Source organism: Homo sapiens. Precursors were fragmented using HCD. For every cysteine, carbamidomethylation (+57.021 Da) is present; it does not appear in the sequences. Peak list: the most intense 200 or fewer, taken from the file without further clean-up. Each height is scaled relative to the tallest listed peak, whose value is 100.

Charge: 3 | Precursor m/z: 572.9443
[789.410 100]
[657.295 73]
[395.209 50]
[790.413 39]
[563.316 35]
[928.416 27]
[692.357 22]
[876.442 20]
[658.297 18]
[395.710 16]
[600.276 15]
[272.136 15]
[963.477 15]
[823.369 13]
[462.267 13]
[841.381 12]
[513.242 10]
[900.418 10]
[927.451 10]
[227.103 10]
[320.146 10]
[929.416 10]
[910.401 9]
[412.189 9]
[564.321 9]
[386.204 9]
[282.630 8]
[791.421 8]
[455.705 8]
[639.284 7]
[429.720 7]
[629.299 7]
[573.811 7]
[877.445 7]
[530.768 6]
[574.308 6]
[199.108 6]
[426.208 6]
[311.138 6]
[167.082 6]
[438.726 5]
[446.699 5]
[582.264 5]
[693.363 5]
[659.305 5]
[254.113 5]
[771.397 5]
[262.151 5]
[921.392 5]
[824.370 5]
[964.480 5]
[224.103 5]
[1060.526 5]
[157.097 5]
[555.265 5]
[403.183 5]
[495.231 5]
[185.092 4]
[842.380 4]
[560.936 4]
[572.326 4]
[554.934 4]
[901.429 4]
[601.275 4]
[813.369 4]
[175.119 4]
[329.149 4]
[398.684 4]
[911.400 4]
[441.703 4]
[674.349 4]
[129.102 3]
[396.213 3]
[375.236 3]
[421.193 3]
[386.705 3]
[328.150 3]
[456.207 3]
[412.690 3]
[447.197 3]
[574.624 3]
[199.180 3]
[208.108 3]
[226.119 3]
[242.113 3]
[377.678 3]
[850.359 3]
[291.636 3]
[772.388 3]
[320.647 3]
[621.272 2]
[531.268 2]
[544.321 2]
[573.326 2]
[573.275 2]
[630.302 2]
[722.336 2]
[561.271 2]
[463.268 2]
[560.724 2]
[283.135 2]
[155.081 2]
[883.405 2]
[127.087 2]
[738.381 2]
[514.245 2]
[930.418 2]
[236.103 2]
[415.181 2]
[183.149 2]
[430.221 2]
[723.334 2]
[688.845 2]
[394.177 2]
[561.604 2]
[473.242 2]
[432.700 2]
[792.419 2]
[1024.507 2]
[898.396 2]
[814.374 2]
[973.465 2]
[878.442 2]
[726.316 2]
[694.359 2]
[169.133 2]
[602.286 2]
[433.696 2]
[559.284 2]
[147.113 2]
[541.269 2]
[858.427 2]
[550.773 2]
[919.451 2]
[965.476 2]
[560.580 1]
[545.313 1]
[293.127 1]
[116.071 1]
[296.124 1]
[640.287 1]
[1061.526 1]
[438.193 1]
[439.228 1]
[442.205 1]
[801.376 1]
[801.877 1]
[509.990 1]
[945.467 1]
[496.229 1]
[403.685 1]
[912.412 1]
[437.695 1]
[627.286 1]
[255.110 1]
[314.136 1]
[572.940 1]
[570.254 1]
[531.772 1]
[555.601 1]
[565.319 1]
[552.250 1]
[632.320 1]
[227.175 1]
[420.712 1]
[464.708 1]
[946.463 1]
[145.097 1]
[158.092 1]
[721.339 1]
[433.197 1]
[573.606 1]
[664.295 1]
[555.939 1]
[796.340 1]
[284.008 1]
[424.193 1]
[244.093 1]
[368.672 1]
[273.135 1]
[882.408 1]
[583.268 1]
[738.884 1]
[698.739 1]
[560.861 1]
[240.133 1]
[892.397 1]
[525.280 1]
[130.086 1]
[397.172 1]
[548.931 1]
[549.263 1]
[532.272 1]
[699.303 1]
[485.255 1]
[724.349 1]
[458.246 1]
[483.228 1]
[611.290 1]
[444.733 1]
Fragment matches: 175.12 y1; 262.15 y2; 375.24 y3; 462.27 y4; 563.32 y5; 692.36 y6; 789.41 y7; 395.21 y7^2+; 876.44 y8; 438.73 y8^2+; 963.48 y9; 1060.53 y10; 530.77 y10^2+; 559.28 y11^2+; 272.14 b2; 426.21 b4; 513.24 b5; 600.28 b6; 657.30 b7; 329.15 b7^2+; 377.68 b8^2+; 841.38 b9; 421.19 b9^2+; 928.42 b10; 464.71 b10^2+; 158.09 y1-NH3; 674.35 y6-H2O; 771.40 y7-H2O; 772.39 y7-NH3; 386.20 y7-H2O^2+; 858.43 y8-H2O; 429.72 y8-H2O^2+; 945.47 y9-H2O; 255.11 b2-NH3; 495.23 b5-H2O; 582.26 b6-H2O; 291.64 b6-H2O^2+; 639.28 b7-H2O; 320.15 b7-H2O^2+; 368.67 b8-H2O^2+; 823.37 b9-H2O; 412.19 b9-H2O^2+; 910.40 b10-H2O; 455.71 b10-H2O^2+; 629.30 a7; 900.42 a10; 572.94 precursor^3+; 127.09 int(PG-CO); 155.08 int(PG); 157.10 int(PS-CO); 167.08 int(PS-H2O); 185.09 int(PS); 199.11 int(PE-CO); 224.10 int(PGS-H2O); 227.10 int(PE); 242.11 int(PGS); 296.12 int(SPE-H2O); 314.14 int(SPE); 328.15 int(PET); 415.18 int(SPET); 320.65 b7-H2O^2+ 13C; 386.71 y7-H2O^2+ 13C; 395.71 y7^2+ 13C; 396.21 y7^2+ 13C2; 412.69 b9-H2O^2+ 13C; 430.22 y8-H2O^2+ 13C; 439.23 y8^2+ 13C; 456.21 b10-H2O^2+ 13C; 463.27 y4 13C; 496.23 b5-H2O 13C; 514.25 b5 13C; 531.27 y10^2+ 13C; 531.77 y10^2+ 13C2; 532.27 y10^2+ 13C3; 564.32 y5 13C; 583.27 b6-H2O 13C; 601.28 b6 13C; 630.30 a7 13C; 640.29 b7-H2O 13C; 658.30 b7 13C; 659.31 b7 13C2; 693.36 y6 13C; 790.41 y7 13C; 791.42 y7 13C2; 792.42 y7 13C3; 824.37 b9-H2O 13C; 842.38 b9 13C; 877.45 y8 13C; 878.44 y8 13C2; 901.43 a10 13C; 911.40 b10-H2O 13C; 929.42 b10 13C; 930.42 b10 13C2; 946.46 y9-H2O 13C; 964.48 y9 13C; 965.48 y9 13C2; 1061.53 y10 13C
Leading candidate: RDPGSSGPSSPETSLSR
Confidence in the match: 0.99
Molecular formula: C68H113N23O29; Calculated mass: 1715.8075 Da; Share of listed intensity explained: 79%; Cleavages seen: 14 of 16; Protein: SHC-transforming protein 4 (SHC4, Q6S5L8); Observed mass: 1715.811 Da